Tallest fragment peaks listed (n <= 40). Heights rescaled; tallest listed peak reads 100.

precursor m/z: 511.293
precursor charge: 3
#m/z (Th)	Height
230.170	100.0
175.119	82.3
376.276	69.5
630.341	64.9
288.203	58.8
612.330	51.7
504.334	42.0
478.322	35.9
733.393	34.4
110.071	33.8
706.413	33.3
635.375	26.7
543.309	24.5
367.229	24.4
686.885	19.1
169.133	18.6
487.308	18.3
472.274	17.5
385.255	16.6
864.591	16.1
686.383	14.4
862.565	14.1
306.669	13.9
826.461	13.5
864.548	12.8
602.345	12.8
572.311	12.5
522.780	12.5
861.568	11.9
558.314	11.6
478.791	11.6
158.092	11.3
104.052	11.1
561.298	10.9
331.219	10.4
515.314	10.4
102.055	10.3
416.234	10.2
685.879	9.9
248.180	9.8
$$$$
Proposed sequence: [+229.1629]-GQGASPVAMQK[+229.1629] 99%
Modified residues: a TMT 6/10/11-plex tag on the N-terminus and a TMT 6/10/11-plex tag on K11
Molecular formula: C60[13C]8H116N16[15N]2O19S
Calculated mass: 1530.8594 Da
Share of listed intensity explained: 48%
Cleavages seen: 7 of 10
Measured neutral mass: 1530.857 Da
Order not shown by the fragments: G1-G3, P6-V7
Marked peaks: 230.170 tag ion; 376.276 y1; 630.341 b5; 612.330 b5-H2O; 504.334 y2; 706.413 y4; 635.375 y3; 543.309 b4; 487.308 y2-NH3; 472.274 b3; 826.461 b7; 602.345 a5; 104.052 imm(M); 515.314 a4

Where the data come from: The sample was prepared from Rattus norvegicus. Sample details: strain: INS-1E; material: cell lysate; medium: Krebs-Ringer bicarbonate HEPES buffer; multiplexed conditions: high glucose 16.7 mM and low glucose 2.5 mM at 5, 30 and 60 min. Protease: trypsin. What were the spectra measured on? LTQ Orbitrap Elite.